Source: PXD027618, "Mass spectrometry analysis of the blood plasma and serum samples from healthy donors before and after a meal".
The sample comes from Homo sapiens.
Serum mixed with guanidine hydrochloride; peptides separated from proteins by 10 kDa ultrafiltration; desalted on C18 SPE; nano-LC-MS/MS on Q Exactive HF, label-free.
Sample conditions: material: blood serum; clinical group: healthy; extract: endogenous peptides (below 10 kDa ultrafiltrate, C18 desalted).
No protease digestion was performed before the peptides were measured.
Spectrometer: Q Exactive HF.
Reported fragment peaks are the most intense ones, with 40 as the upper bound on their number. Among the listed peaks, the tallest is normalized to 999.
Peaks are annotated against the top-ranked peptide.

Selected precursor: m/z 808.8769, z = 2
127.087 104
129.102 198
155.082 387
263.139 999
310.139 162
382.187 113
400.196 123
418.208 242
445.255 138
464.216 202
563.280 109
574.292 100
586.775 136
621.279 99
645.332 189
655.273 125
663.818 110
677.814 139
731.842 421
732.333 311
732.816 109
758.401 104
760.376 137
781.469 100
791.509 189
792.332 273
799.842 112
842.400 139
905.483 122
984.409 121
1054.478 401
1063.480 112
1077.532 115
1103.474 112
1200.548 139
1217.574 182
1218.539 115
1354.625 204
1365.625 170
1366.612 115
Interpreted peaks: {"263.139": "y2", "400.196": "y3", "842.400": "y7", "1365.625": "y12", "731.842": "y13^2+", "155.082": "b2", "464.216": "b5", "563.280": "b6", "1054.478": "b11", "1217.574": "b12", "1354.625": "b13", "677.814": "b13^2+", "382.187": "y3-H2O", "127.087": "a2", "310.139": "int. PPD"}
Possible sequences:
* PGPPDVPDHAAYHPF - confident
Molecular formula: C76H101N19O21
Theoretical neutral mass: 1615.7419 Da
Precursor mass error: -1.7 ppm
Matched intensity: 52%
From protein: Inter-alpha-trypsin inhibitor heavy chain H4 (ITIH4, Q14624)
Protein positions: 673-687
Species: Homo sapiens
Observed mass: 1615.739 Da
Residues whose order the peaks leave open: P1-G2, P4-D5, P7-D8, H9-A11, P14-F15